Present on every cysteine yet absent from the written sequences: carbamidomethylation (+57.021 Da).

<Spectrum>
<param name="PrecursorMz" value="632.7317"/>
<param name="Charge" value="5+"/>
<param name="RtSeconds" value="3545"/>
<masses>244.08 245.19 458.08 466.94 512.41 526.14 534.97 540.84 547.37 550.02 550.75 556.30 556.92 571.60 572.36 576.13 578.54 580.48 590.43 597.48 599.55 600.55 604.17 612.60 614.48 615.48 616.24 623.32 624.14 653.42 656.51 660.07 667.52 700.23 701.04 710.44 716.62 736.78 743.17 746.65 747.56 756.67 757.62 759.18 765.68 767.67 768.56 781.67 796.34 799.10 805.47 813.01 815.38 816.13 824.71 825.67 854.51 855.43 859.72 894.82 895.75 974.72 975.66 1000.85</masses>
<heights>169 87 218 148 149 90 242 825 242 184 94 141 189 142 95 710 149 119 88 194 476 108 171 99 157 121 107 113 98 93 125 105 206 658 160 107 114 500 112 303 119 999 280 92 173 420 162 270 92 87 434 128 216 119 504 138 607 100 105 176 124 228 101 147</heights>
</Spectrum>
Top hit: TDKKNETDVKPDYIISSLHDLFPILEK selected as M+1, probability 0.55; else TDKKN[+0.9840]ETDVKPDYIISSLHDLFPILEK, probability 0.25
Either deamidation, or the instrument picked a heavier isotope.
Matched peaks (top candidate):
466.94 → b8++
580.48 → b10++
599.55 → y5
600.55 → y5 M+1
700.23 → y12++
716.62 → b6
746.65 → y6
747.56 → y6 M+1
756.67 → y13++
767.67 → b20+++ or b13++
805.47 → b21+++
813.01 → y14++
824.71 → b14++
854.51 → b22+++
859.72 → y7
894.82 → y15++
974.72 → y8
975.66 → y8 M+1
1000.85 → y17++

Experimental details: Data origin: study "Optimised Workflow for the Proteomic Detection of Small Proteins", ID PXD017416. Source organism: Bacillus subtilis subsp. subtilis str. 168. Experimental condition: strain: 168 trp+; material: cells (intracellular proteins); extract: Arg-C digest; method: LTQ Orbitrap Elite, CID. How were the ions fragmented? By CID. Low-resolution MS/MS; allow 0.5 m/z on fragment masses.